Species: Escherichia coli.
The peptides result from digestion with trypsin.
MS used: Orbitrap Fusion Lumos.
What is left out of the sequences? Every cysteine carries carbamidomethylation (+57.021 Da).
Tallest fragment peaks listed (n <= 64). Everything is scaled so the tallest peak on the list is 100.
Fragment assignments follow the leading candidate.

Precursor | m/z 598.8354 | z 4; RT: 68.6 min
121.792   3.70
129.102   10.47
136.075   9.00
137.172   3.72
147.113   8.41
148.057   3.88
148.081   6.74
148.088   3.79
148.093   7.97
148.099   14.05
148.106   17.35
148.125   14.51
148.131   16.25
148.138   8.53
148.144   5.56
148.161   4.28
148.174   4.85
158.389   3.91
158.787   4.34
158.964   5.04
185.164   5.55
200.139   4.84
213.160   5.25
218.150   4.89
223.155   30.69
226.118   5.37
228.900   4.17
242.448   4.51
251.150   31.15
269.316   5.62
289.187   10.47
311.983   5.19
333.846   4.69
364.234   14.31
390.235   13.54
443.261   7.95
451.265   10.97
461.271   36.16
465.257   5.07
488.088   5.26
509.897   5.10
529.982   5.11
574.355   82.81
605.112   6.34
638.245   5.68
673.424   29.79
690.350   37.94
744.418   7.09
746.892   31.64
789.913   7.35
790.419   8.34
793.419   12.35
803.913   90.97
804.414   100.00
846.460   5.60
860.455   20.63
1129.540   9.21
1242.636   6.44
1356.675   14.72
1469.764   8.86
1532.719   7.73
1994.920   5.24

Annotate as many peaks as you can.
y1-H2O 129.102, y1 147.113, LV-CO internal 185.164, y2-H2O 200.139, LV internal 213.160, y2 218.150, a2 223.155, b2 251.150, y3 289.187, b3 364.234, y4 390.235, y5-H2O 443.261, b4 451.265, y5 461.271, y6 574.355, y7 673.424, b12 2+ 690.350, b13 2+ 746.892, b7 793.419, b14 2+ 803.913, b14 2+ isotope 804.414, b15 2+ 860.455

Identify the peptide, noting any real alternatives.
#1 HIISINDLSRDDLNLVLATAAK - 99%

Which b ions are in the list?
b2, b3, b4, b7, b12, b13, b14 and b15.

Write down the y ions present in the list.
y1, y2, y3, y4, y5, y6 and y7.

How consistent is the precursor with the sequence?
Theory gives m/z 598.8353; the error is then +0.1 ppm.